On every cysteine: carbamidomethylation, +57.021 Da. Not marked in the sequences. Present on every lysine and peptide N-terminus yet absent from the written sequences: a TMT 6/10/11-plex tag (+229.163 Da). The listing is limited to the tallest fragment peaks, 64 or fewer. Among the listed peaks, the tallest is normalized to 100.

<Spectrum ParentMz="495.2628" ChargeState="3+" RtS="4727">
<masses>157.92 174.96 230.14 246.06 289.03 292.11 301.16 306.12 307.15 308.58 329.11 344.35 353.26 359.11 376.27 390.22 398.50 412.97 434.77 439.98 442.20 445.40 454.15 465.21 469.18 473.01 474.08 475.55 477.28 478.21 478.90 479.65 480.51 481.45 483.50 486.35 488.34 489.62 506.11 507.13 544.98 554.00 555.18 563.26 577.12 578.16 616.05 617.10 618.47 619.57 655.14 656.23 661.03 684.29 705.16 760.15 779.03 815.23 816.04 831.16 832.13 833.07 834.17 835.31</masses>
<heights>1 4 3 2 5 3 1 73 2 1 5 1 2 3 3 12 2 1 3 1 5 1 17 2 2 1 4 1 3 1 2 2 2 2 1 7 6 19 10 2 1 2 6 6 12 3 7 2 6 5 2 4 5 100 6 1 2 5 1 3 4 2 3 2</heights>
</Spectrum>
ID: EQEYQAFLAR
Conf.: 99%
Other possibilities: none in contention
Mods: only the fixed ones
Molecular formula: C64[13C]4H103N16[15N]O20
Theoretical neutral mass: 1482.7670 Da
Error: -0.3 ppm
Explained intensity: 26%
Bonds covered: 6 of 9
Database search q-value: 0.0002
From protein: Beta-1,4 N-acetylgalactosaminyltransferase 1 (B4galnt1, Q09200)
Organism: Mus musculus
Precursor neutral mass: 1482.767 Da
Stretches of unproven order: E1-E3, F7-L8
Ion assignments: 489.62 b6^2, 454.15 b5^2, 390.22 b4^2, 577.12 y5, 506.11 y4, 616.05 b3, 705.16 y6, 289.03 y5^2, 174.96 y1, 434.77 y7^2, 578.16 y5 M+1, 246.06 y2, 469.18 b2-H2O, 617.10 b3 M+1, 507.13 y4 M+1

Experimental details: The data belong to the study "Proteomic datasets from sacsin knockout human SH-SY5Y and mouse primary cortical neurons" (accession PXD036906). The sample comes from Mus musculus. Protease for the digest: trypsin. The method of fragmentation was CID. Fragment tolerance: 0.5 m/z.